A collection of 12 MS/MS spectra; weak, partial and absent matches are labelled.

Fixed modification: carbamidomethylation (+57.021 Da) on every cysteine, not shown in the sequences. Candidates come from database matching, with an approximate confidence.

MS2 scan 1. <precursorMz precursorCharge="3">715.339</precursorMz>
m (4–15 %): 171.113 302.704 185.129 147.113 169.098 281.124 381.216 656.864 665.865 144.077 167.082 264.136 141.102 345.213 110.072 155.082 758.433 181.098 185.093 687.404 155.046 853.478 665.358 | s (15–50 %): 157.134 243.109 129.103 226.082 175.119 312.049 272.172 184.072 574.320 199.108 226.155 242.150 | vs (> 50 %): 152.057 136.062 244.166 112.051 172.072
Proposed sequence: NGAPTIS[+79.9663]PTKSAT[+79.9663]ALGATTPK [0.25] or NGAPTIS[+79.9663]PTKS[+79.9663]ATALGATTPK [0.20] or NGAPTISPTKS[+79.9663]AT[+79.9663]ALGATTPK [0.10] or NGAPTIS[+79.9663]PT[+79.9663]KSATALGATTPK [0.05] or other [0.40]
Too few site-determining ions to place the modification firmly.
Labelled peaks (first sequence): 129.103 = y1-H2O, 144.077 = a2, 147.113 = y1, 155.046 = b2-NH3, 172.072 = b2, 226.082 = b3-NH3, 226.155 = y2-H2O, 242.150 = int ALG, 243.109 = b3, 244.166 = y2, 345.213 = y3, 574.320 = y6, 687.404 = y7

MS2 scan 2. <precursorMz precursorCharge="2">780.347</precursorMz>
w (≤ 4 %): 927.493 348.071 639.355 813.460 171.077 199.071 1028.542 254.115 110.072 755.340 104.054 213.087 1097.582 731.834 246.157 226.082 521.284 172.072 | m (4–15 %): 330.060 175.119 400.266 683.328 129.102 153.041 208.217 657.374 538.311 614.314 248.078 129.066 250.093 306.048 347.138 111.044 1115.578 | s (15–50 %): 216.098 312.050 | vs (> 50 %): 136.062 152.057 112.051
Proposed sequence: TNMSTNGVTSS[+79.9663]PKR [0.75] or TNMSTNGVTS[+79.9663]SPKR [0.15] or TNMSTNGVT[+79.9663]SSPKR [0.10]
Too few site-determining ions to place the modification firmly.
Labelled peaks (first sequence): 104.054 = immonium M, 175.119 = y1, 199.071 = b2-NH3, 216.098 = b2, 347.138 = b3, 400.266 = y3, 755.340 = y6, 813.460 = y8-H3PO4, 927.493 = y9-H3PO4, 1028.542 = y10-H3PO4, 1115.578 = y11-H3PO4

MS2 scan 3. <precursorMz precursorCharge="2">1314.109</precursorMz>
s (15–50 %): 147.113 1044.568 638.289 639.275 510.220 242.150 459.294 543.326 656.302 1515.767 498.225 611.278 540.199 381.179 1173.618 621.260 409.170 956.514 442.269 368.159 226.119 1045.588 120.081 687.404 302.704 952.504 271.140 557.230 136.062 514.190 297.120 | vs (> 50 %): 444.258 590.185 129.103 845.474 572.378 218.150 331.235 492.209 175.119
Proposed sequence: ASSS[+79.9663]ANGVMNINDLEAQGTDLQIAK [0.40] or ASS[+79.9663]SANGVMNINDLEAQGTDLQIAK [0.30] or AS[+79.9663]SSANGVMNINDLEAQGTDLQIAK [0.30]
Too few site-determining ions to place the modification firmly.
Labelled peaks (first sequence): 129.103 = y1-H2O, 147.113 = y1, 218.150 = y2, 271.140 = int NGV, 331.235 = y3, 442.269 = y4-NH3, 459.294 = y4, 557.230 = b7-H3PO4, 572.378 = y5, 656.302 = b8-H3PO4, 687.404 = y6, 845.474 = y8, 956.514 = y9-NH3, 1044.568 = y10, 1173.618 = y11, 1515.767 = y14

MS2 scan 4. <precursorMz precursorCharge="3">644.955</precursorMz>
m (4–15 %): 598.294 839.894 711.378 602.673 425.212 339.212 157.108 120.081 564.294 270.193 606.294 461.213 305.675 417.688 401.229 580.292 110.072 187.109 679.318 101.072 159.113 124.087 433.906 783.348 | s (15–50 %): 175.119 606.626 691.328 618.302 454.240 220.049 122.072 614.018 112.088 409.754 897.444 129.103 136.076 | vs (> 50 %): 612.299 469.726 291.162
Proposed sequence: RLS[+79.9663]DGSIADNQDYSRR [0.99]
PTMs: phosphorylation on S3 | Explained intensity: 64%
Labelled peaks: 101.072 = immonium Q, 112.088 = immonium R-NH3, 136.076 = immonium Y, 157.108 = y1-H2O, 175.119 = y1, 270.193 = b2, 291.162 = y4++, 339.212 = b3-H3PO4, 401.229 = y3-NH3, 454.240 = b4-H3PO4, 461.213 = y7-NH3++, 469.726 = y7++, 564.294 = y4-NH3, 598.294 = b6-H3PO4, 612.299 = prec-H3PO4+++, 679.318 = y5-NH3, 691.328 = y12++, 711.378 = b7-H3PO4, 783.348 = y14-H3PO4++, 839.894 = y15-H3PO4++, 897.444 = b9-H3PO4

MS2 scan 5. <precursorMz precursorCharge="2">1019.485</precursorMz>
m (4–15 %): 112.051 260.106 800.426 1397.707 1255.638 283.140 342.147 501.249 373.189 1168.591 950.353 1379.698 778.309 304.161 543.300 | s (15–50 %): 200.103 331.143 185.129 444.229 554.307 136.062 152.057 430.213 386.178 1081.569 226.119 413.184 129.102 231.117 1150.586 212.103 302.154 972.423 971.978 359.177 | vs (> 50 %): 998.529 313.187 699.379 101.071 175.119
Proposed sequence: IAQMVAASST[+79.9663]PTTPNALER [0.90] or IAQMVAASS[+79.9663]TPTTPNALER [0.05]
Too few site-determining ions to place the modification firmly.
PTMs: phosphorylation on T10 | Explained intensity: 73%
Labelled peaks (first sequence): 101.071 = immonium Q, 175.119 = y1, 185.129 = b2, 200.103 = int AQ, 212.103 = int PN, 231.117 = int MV, 260.106 = int QM, 283.140 = int PNA, 302.154 = int MVA, 304.161 = y2, 313.187 = b3, 331.143 = int AQM, 359.177 = int QMV, 373.189 = int MVAA, 430.213 = int AQMV, 444.229 = b4, 543.300 = b5, 699.379 = y6, 800.426 = y7, 998.529 = y9, 1081.569 = y10-H3PO4, 1168.591 = y11-H3PO4, 1255.638 = y12-H3PO4, 1397.707 = y14-H3PO4

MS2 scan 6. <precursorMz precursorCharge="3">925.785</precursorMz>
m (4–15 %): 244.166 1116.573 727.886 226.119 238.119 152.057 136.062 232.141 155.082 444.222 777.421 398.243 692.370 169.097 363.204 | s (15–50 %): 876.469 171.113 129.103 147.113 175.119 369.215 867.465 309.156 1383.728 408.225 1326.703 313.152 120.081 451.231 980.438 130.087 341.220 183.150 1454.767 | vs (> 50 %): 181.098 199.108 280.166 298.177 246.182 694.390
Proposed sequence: ATSAVSGTSGNTVAAAIAAANGS[+79.9663]APPANAPK [0.45] or other [0.55]
Labelled peaks: 129.103 = y1-H2O, 130.087 = y1-NH3, 147.113 = y1, 155.082 = b2-H2O, 244.166 = y2, 298.177 = y3-NH3, 313.152 = b4-H2O, 694.390 = y7

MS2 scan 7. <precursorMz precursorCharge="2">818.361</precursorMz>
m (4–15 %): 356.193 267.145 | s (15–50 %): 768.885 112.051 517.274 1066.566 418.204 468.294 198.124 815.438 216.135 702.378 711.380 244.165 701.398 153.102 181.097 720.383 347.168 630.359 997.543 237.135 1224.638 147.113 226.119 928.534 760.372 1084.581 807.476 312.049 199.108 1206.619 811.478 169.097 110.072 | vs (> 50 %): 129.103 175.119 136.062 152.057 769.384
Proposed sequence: KSS[+79.9663]ASS[+79.9663]LNAIVAGDR [0.75] or KS[+79.9663]SASS[+79.9663]LNAIVAGDR [0.15] or KSSAS[+79.9663]S[+79.9663]LNAIVAGDR [0.10]
Too few site-determining ions to place the modification firmly.
Labelled peaks (first sequence): 175.119 = y1, 198.124 = b2-H2O, 199.108 = b2-NH3, 216.135 = b2, 347.168 = y3, 356.193 = b4-H3PO4, 418.204 = y4, 517.274 = y5, 630.359 = y6, 701.398 = y7, 815.438 = y8, 997.543 = y10-H3PO4, 1084.581 = y11-H3PO4

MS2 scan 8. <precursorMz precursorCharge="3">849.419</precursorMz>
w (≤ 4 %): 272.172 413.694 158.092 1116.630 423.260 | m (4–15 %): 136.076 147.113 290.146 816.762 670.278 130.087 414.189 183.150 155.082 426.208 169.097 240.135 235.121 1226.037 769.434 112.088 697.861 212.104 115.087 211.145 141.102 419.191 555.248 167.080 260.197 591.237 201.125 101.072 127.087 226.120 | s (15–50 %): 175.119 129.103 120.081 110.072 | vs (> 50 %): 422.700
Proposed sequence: not identified

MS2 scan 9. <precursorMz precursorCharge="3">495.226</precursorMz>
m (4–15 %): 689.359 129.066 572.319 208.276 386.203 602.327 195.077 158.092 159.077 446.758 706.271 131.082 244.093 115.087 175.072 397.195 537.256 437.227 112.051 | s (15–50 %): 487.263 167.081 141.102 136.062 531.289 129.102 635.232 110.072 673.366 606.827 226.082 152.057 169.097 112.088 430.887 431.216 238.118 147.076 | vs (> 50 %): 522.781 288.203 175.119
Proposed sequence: RGS[+79.9663]NASAASAGADIR [0.85] or RGSNAS[+79.9663]AASAGADIR [0.05]
Too few site-determining ions to place the modification firmly.
PTMs: phosphorylation on S3 | Explained intensity: 34%
Labelled peaks (first sequence): 112.088 = immonium R-NH3, 158.092 = y1-NH3, 175.119 = y1, 244.093 = int GAD, 288.203 = y2, 386.203 = y3-NH3, 397.195 = b4-H3PO4, 531.289 = y5, 602.327 = y6, 635.232 = b6-H2O, 689.359 = y7, 706.271 = b7-H2O

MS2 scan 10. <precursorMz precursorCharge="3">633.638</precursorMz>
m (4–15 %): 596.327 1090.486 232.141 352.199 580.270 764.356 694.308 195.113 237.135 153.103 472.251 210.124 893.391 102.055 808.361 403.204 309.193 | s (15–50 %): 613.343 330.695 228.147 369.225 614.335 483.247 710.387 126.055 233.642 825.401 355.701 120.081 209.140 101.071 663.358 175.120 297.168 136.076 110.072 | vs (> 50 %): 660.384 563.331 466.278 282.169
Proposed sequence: RAS[+79.9663]WLNDTSQPPPPPR [0.99]
PTMs: phosphorylation on S3 | Explained intensity: 60%
Labelled peaks: 101.071 = immonium Q, 175.120 = y1, 195.113 = int PP, 228.147 = b2, 233.642 = y4++, 282.169 = y5++, 297.168 = b3-H3PO4, 330.695 = y6++, 352.199 = y3-NH3, 369.225 = y3, 466.278 = y4, 483.247 = b4-H3PO4, 563.331 = y5, 596.327 = b5-H3PO4, 660.384 = y6, 694.308 = b5, 825.401 = b7-H3PO4

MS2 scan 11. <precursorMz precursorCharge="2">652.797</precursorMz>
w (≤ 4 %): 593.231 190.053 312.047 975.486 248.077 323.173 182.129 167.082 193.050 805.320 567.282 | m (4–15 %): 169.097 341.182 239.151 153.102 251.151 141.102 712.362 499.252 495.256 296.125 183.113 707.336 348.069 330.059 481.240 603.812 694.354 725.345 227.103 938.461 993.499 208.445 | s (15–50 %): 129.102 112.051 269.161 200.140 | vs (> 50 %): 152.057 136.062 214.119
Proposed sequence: KADSPENDICR [0.30] or other [0.70]
Labelled peaks: 182.129 = b2-H2O, 183.113 = b2-NH3, 200.140 = b2, 481.240 = b5-H2O, 499.252 = b5

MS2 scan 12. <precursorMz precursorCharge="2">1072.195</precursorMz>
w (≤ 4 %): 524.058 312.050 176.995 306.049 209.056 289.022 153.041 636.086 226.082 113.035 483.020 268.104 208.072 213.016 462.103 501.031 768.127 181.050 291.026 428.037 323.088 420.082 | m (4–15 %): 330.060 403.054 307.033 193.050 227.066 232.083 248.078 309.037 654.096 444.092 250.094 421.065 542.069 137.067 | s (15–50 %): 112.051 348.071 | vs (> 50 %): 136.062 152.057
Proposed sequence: unidentified

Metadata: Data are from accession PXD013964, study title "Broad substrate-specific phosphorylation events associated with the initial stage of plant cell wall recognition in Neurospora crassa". The sample under study is from Neurospora crassa. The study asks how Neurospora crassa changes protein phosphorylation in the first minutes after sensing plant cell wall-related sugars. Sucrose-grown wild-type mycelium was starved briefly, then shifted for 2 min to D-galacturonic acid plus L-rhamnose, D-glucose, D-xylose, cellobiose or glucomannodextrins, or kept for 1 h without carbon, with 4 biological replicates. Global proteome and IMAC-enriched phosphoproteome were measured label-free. Digestion enzyme: trypsin. The instrument used was Q Exactive.